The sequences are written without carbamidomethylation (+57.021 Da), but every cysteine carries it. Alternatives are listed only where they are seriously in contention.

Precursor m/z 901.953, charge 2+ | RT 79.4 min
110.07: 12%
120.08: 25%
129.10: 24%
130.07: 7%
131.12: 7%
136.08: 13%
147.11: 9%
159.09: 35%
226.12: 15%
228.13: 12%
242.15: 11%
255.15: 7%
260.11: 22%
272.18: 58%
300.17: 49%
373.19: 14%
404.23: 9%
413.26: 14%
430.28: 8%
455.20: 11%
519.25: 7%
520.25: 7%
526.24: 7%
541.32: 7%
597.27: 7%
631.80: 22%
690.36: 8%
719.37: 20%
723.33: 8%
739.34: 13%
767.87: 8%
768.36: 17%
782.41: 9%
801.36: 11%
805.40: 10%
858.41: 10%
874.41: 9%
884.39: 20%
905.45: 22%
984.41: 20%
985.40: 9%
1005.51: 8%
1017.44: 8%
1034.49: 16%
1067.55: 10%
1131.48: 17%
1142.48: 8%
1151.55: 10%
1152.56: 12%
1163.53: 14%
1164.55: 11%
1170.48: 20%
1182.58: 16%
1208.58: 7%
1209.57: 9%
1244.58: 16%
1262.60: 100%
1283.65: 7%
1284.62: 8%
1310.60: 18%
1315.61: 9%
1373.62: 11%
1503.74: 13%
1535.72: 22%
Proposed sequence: WILQPCSLDDVDTLK
Probability: 99%
Theoretical neutral mass: 1801.8920 Da | Explained intensity: 38% | Protein: ADP-ribosylation factor-like protein 15 (Arl15, Q8BGR6) | Protein positions: 170-184
Labelled peaks: y1 at 147.11 | y6 at 690.36 | y7 at 805.40 | y9 at 1005.51 | y11 at 1262.60 | y11++ at 631.80 | y13 at 1503.74 | b2 at 300.17 | b3 at 413.26 | y1-H2O at 129.10 | y11-H2O at 1244.58 | y12-NH3 at 1373.62 | a2 at 272.18 | imm. W at 159.09
Probably co-isolated: LNMEAINYMAADGDFK, 2+, precursor 901.91. Ions: b2 at 228.13 | y7 at 723.33 | y9 at 1017.44 | y10 at 1131.48 | y12 at 1315.61

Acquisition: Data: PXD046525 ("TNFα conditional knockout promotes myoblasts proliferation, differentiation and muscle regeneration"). The sample was obtained from Mus musculus. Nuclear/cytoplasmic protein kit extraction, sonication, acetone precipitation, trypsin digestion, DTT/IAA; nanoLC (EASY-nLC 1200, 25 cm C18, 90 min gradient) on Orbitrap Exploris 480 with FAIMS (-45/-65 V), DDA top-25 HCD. Recorded for this sample: material: primary myoblasts; genotype: floxed control (Tnf flox); time: 2 days differentiation; extract: cytoplasmic protein fraction. Proteins were proteolysed with trypsin. Peptides were fragmented with HCD and the spectra were recorded on Orbitrap Exploris 480.